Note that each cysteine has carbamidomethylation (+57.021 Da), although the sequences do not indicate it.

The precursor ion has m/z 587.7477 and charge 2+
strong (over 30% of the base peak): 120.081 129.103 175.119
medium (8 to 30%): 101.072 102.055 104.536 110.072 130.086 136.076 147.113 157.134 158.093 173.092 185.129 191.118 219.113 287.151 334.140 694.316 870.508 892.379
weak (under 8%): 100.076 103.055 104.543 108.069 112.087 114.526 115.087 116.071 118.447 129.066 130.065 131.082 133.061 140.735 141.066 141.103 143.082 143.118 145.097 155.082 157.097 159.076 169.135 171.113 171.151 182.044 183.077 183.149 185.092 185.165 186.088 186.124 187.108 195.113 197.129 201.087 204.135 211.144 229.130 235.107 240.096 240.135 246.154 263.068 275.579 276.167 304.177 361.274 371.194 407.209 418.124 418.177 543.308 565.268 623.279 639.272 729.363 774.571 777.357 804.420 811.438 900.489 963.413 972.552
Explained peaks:
- 175.119: y1 +R
- 276.167: y2 +T
- 407.209: y3 +M
- 623.279: y5 +TD
- 694.316: y6 +A
- 219.113: b2 +FA
- 334.140: b3 +D
- 158.093: y1-NH3
- 777.357: y7-CH4SO
- 892.379: y8-CH4SO
- 191.118: a2
- 112.087: R-NH3 immonium
- 120.081: F immonium
Candidate: FADM[Oxidation]ATDMTR (confidence 0.99)
Modifications: oxidation on M4; Molecular formula: C47H75N13O18S2; Error: +1.2 ppm; Intensity explained: 34%; Bond coverage: 7 of 9; Protein match: Periplasmic chaperone PpiD (ppiD, A0A0H3LNN8); Location: 414-423; Organism: Bordetella bronchiseptica; Stretches of unproven order: F1-A2, T6-D7

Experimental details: Taxon: Bordetella bronchiseptica. Sample details: material: cells; medium: Stainer-Scholte medium. Digestion of the proteins employed trypsin. The instrument in this experiment was Q Exactive.